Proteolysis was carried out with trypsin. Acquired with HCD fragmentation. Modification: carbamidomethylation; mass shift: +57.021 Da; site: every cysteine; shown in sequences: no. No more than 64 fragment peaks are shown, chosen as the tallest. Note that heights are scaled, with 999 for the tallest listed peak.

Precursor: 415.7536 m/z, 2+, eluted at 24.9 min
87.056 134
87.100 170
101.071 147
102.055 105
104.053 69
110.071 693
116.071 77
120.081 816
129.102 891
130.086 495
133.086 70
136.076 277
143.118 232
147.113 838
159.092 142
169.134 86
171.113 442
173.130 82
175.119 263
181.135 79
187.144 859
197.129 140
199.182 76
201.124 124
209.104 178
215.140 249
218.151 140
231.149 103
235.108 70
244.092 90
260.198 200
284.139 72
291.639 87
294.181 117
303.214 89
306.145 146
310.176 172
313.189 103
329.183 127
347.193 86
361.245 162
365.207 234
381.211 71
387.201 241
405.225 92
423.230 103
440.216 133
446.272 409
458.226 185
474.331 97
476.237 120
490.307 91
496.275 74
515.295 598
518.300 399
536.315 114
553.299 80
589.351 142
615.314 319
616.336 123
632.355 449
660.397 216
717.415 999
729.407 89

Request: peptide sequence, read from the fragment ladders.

The precursor, m/z 415.7536 with charge state 2+, has neutral mass 829.493 Da.

y series, read from the C-terminus, beginning at water plus a proton (19.018):
y1 147.113: +128.095 = K
y2 260.198: +113.085 = L/I
y3 361.245: +101.047 = T
y4 474.331: +113.086 = L/I
y5 589.351: +115.020 = D
y6 660.397: +71.046 = A
y7 717.415: +57.018 = G
From the final y ion to the whole peptide (MH+): 113.08 = L/I

The matched sequence, LGADLTIK, has a theoretical mass of 829.491 Da. The masses do not tell L from I, so that choice is not read from the ladders.

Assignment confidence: very high, 99%
Fragment ions: 717.415 = y7, 129.102 = y1-18, 147.113 = y1, 130.086 = y1-17, 171.113 = b2, 143.118 = a2, 660.397 = y6, 260.198 = y2, 361.245 = y3, 589.351 = y5, 474.331 = y4, 244.092 = internal-GAD, 553.299 = b6-18